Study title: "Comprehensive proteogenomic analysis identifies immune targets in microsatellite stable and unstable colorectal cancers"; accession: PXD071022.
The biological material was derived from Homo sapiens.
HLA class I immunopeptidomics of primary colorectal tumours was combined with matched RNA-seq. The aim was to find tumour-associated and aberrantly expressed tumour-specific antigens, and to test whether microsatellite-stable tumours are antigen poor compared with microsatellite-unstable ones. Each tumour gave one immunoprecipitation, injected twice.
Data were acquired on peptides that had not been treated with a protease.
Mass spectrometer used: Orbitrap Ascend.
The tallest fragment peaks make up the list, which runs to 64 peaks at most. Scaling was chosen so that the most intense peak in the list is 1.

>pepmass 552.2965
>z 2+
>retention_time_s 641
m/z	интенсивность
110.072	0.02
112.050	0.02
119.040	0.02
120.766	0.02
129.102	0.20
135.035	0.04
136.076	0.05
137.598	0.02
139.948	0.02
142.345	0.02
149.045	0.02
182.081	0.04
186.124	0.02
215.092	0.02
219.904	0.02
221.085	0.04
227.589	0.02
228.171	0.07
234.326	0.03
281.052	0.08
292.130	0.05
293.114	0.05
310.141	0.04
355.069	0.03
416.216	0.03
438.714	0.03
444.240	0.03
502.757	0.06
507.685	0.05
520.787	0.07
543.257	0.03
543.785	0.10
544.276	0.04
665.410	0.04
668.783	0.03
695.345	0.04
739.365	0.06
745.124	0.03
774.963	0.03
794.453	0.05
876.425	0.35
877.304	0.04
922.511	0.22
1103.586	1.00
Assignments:
m/z 1103.586: p
m/z 876.425: y7
m/z 922.511: b8
m/z 543.785: p-NH3 2+
m/z 228.171: b2
m/z 502.757: y8 2+
m/z 739.365: y6
m/z 292.130: y2-H2O
m/z 136.076: immonium Y
m/z 794.453: b7
m/z 293.114: y2-NH3
m/z 665.410: b6
m/z 310.141: y2
m/z 182.081: y1
m/z 438.714: y7 2+
m/z 110.072: immonium H
Suggested sequence: VKHKATEQY - 99%
PTMs: none; Elemental formula: C49H78N14O15; Monoisotopic mass: 1102.5771 Da; Error: +1.2 ppm; Matched intensity: 68%; Bonds covered: 6 of 8; Source protein: cAMP-dependent protein kinase catalytic subunit beta (PRKACB, P22694); Protein positions: 61-69; Taxon: Homo sapiens; Neutral mass: 1102.578 Da; Residues the ladder does not order: K4-T6